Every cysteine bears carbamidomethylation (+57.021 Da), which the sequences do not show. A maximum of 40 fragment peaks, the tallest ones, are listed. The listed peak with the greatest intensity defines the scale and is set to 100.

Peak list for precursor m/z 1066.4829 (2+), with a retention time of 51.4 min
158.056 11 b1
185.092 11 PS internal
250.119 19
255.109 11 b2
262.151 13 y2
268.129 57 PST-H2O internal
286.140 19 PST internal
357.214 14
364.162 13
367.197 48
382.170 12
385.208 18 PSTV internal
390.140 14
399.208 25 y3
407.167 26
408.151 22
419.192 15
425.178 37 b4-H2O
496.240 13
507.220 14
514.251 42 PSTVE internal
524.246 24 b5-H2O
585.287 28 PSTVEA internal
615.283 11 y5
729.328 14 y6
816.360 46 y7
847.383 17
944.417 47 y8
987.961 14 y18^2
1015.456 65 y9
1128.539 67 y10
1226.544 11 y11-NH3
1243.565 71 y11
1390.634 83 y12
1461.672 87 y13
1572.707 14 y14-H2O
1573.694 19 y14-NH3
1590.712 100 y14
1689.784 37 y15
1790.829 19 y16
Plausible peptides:
1) [Carbamyl]-NPSTVEAFDLAQSNSEHSR, probability 99%
Modifications: carbamylation on the N-terminus | Molecular formula: C87H134N28O35 | Calculated monoisotopic mass: 2130.9566 Da | Cleavages seen: 16 of 18 | Protein match: Phosphoribosylformylglycinamidine synthase (PFAS, O15067) | Measured neutral mass: 2130.951 Da

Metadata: Species of origin: Homo sapiens. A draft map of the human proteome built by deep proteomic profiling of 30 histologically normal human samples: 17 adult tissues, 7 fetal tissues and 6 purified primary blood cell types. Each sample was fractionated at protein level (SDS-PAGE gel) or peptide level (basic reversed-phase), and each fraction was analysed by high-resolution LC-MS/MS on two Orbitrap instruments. Conditions of this sample: clinical group: histologically normal; time: adult; material: CD4+ T cells; extract: basic reversed-phase peptide fractionation; method: basic reversed-phase fractionation, LTQ Orbitrap Elite; fraction: 16. Digestion was done with trypsin. Fragmented by HCD.